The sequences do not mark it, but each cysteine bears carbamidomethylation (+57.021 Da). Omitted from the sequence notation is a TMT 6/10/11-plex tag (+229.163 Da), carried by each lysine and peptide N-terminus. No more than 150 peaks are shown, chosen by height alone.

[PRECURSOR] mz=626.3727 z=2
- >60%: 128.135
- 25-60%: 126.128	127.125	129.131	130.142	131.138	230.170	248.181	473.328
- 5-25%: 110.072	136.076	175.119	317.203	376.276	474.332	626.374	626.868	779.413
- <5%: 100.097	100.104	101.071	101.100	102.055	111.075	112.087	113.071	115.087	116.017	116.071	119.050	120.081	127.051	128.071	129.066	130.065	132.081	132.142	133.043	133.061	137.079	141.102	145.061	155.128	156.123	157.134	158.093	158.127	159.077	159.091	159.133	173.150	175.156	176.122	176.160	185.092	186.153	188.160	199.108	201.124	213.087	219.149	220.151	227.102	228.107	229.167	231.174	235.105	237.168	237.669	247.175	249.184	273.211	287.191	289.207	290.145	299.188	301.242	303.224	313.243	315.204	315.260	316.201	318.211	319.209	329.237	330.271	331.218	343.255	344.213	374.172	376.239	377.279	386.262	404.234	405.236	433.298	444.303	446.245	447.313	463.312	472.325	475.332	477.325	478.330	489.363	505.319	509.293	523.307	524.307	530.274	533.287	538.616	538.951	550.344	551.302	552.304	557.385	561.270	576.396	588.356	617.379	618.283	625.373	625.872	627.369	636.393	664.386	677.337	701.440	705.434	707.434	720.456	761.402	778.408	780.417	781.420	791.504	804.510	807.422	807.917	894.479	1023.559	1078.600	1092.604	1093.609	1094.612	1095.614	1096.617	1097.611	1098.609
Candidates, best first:
  SSFIDPK (confident)
Chemical formula: C52[13C]8H96N10[15N]2O16; Explained intensity: 70%; Cleavages seen: 6 of 6; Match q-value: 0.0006; Species: Bos taurus; Precursor neutral mass: 1250.731 Da; Termini: one end was not made by the enzyme
Peak annotations: 120.08: imm F, 126.13: reporter ion, 127.13: reporter ion, 128.14: reporter ion, 129.13: reporter ion, 130.14: reporter ion, 131.14: reporter ion, 132.14: reporter ion isotope, 230.17: intact tag, 231.17: intact tag isotope, 289.21: a1, 317.20: b1, 376.24: a2, 376.28: y1, 377.28: y1 isotope, 404.23: b2, 405.24: b2 isotope, 473.33: y2, 474.33: y2 isotope, 475.33: y2 2nd isotope, 523.31: a3, 524.31: a3 isotope, 533.29: b3-H2O, 551.30: b3, 552.30: b3 isotope, 588.36: y3, 626.37: p^2, 636.39: a4, 664.39: b4, 701.44: y4, 761.40: b5-H2O, 779.41: b5, 780.42: b5 isotope, 781.42: b5 2nd isotope

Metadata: This one is from Bos taurus. Recorded for this sample: material: serum. The peptides result from digestion with trypsin. The experiment used Q Exactive as its mass spectrometer.